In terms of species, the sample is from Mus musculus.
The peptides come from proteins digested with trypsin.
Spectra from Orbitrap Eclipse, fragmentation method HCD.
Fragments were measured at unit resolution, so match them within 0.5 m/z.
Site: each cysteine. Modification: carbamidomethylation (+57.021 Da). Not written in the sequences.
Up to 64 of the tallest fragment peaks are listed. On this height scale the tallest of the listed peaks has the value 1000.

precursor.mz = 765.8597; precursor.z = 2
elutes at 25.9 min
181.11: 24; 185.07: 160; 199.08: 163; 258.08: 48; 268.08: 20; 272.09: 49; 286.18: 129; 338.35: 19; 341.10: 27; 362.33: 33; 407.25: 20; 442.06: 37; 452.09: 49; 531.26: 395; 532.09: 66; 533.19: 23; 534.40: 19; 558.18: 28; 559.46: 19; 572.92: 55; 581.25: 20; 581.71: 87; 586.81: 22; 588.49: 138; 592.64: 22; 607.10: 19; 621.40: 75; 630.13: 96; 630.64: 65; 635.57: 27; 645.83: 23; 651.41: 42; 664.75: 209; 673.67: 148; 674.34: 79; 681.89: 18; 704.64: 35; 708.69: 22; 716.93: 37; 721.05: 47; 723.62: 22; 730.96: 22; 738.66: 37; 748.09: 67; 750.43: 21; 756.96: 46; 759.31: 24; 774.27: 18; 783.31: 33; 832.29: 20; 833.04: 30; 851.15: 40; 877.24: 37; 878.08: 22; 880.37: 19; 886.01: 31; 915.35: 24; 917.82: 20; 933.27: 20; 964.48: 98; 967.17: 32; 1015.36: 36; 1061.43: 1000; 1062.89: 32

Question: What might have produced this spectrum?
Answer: ALSPTPSECPESQK
Confidence: 0.99
Runners-up: none

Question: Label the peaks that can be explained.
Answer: {"y3": 362.33, "y5": 588.49, "y7": 877.24, "y8": 964.48, "y9": 1061.43, "y9++": 531.26, "y10++": 581.71, "y11++": 630.13, "y12++": 673.67, "b2": 185.07, "b3": 272.09, "b8": 783.31, "y2-NH3": 258.08, "y12-H2O++": 664.75, "b5-H2O": 452.09, "a4": 341.10, "a9": 915.35, "y7 13C": 878.08}

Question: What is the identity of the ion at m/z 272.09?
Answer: Peak at m/z 272.09, assigned b3: the first 3 residues (ALS), charge 1+.

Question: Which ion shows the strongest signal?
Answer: The peak at m/z 1061.43 is y9: the last 9 residues (PSECPESQK), charge 1+.

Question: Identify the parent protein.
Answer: Opioid growth factor receptor (Ogfr, Q99PG2), residues 450 to 463.